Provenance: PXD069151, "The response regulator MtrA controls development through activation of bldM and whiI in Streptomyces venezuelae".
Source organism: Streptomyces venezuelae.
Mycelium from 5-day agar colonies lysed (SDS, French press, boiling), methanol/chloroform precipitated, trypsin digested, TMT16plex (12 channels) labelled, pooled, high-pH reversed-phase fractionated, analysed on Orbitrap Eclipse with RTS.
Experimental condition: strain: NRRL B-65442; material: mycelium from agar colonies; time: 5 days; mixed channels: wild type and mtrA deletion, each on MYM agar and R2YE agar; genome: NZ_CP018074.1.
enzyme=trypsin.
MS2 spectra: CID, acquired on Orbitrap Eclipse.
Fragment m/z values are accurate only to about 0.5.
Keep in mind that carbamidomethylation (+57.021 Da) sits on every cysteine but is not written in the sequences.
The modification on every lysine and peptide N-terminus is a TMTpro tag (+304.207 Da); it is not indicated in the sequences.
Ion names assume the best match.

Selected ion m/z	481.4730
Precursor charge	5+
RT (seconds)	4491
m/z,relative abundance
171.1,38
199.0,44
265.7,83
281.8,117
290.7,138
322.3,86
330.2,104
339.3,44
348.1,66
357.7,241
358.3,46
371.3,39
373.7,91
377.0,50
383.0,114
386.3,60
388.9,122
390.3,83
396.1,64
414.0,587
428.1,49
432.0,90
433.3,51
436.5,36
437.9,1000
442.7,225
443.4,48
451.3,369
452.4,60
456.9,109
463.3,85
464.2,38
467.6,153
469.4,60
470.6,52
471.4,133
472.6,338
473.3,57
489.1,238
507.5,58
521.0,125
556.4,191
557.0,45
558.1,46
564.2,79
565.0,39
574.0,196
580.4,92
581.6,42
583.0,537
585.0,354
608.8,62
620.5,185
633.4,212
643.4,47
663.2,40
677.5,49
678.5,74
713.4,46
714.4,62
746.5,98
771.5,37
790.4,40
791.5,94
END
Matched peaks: 290.7: y2(2+); 451.3: y1; 452.4: y1+i; 556.4: b10(2+); 580.4: y2; 581.6: y2+i; 583.0: y8(2+); 585.0: b11(2+); 620.5: b12(2+); 643.4: b4; 677.5: y3-18; 714.4: b5; 771.5: b6; 791.5: y4-17
Candidate: GAPIAGIGVAGAPSGDLDEK
Estimated confidence: very likely
Close rivals: nothing close
Mods: only the fixed ones
Chemical formula: C93[13C]14H177N23[15N]4O34
Calculated monoisotopic mass: 2402.3302 Da
Bonds covered: 8 of 19
Precursor neutral mass: 2402.329 Da